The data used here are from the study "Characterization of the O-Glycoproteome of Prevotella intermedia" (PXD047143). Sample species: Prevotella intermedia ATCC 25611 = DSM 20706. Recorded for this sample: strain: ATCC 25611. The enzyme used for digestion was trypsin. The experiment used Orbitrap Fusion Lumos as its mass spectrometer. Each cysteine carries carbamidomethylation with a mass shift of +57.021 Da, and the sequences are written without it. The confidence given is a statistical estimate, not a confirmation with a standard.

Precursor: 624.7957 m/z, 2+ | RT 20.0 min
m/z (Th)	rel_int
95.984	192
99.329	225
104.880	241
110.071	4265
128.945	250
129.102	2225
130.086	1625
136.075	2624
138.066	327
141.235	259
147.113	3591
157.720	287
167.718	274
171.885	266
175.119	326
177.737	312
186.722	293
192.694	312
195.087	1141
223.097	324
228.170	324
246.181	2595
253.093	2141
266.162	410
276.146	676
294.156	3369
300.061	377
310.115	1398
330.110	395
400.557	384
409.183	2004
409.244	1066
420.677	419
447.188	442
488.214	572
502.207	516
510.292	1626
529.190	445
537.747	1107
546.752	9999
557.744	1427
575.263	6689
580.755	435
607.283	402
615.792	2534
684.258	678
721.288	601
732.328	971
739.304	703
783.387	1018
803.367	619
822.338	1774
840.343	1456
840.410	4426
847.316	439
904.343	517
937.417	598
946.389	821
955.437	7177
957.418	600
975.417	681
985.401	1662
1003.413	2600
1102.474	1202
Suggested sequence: VGHDGGSETYVK
Confidence: high
Explained intensity: 85% | Backbone bonds with an ion: 9 of 11 | Cleavage: one end was not made by the enzyme | Residues the ladder does not order: G6-E8
Peaks accounted for: 110.071 [imm(H)], 129.102 [a2], 130.086 [y1-17], 136.075 [imm(Y)], 147.113 [y1], 195.087 [internal GH], 228.170 [y2-18], 246.181 [y2], 253.093 [internal HD], 266.162 [a3], 276.146 [b3-18], 294.156 [b3], 310.115 [internal GHD], 409.183 [b4], 409.244 [y3], 420.677 [b9^2], 502.207 [b10^2], 510.292 [y4], 537.747 [y10-18^2], 546.752 [y10^2], 575.263 [y11^2], 615.792 [prec-18^2], 721.288 [b8-18], 739.304 [b8], 783.387 [y7], 822.338 [b9-18], 840.343 [b9], 840.410 [y8], 937.417 [y9-18], 955.437 [y9], 975.417 [a10], 985.401 [b10-18], 1003.413 [b10], 1102.474 [b11]